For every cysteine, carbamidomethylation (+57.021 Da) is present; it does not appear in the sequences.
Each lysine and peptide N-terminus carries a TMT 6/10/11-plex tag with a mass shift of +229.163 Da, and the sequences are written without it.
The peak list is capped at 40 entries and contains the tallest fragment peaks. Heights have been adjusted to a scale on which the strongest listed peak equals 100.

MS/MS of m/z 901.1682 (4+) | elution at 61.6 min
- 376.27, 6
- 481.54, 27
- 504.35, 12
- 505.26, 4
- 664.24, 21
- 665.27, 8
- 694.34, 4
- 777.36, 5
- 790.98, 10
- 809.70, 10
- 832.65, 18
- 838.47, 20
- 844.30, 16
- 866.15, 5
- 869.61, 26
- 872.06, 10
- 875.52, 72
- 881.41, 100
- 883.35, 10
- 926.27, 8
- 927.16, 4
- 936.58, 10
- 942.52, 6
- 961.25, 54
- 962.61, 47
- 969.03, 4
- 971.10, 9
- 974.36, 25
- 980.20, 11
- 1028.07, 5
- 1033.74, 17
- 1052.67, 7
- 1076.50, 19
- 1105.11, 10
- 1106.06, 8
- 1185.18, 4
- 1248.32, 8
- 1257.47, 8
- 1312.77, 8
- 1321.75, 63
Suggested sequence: CPPGFTQHHTACIDNNECGSQPSLCGAK (0.90)
Mods: only the fixed ones
Chemical formula: C143[13C]8H235N43[15N]2O49S4
Calculated mass: 3600.6372 Da
Error: +1.8 ppm
Matched intensity: 58%
From protein: Fibrillin-2 (FBN2, P35556)
Protein positions: 2558-2585
Taxon: Homo sapiens
Order not fixed by the main ion series: C1-D14, N15-E17, G19-S20, P22-S23
Explained peaks:
376.27 y1
481.54 y7++
504.35 y3
505.26 y3 isotope
664.24 y4
665.27 y4 isotope
777.36 y5
838.47 b20+++
875.52 y14++
881.41 b21+++
926.27 b14++
942.52 b23+++
961.25 y7
974.36 b15-H2O++ or b24-H2O+++
980.20 b24+++
1052.67 b26+++
1105.11 b17++
1185.18 b18++
1248.32 b20-H2O++ or b20-NH3++
1257.47 b20++

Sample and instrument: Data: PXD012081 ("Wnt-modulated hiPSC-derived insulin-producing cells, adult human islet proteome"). Material from Homo sapiens was analysed. Experimental condition: run type: fraction series; material: hiPSC-derived pancreatic endocrine cells and adult pancreatic islets (mixed in TMT pool); extract: basic pH reversed-phase peptide fraction. Digestion of the proteins employed trypsin. Instrument used: Orbitrap Fusion. Fragmentation used: CID. Fragments were measured at unit resolution, so match them within 0.5 m/z.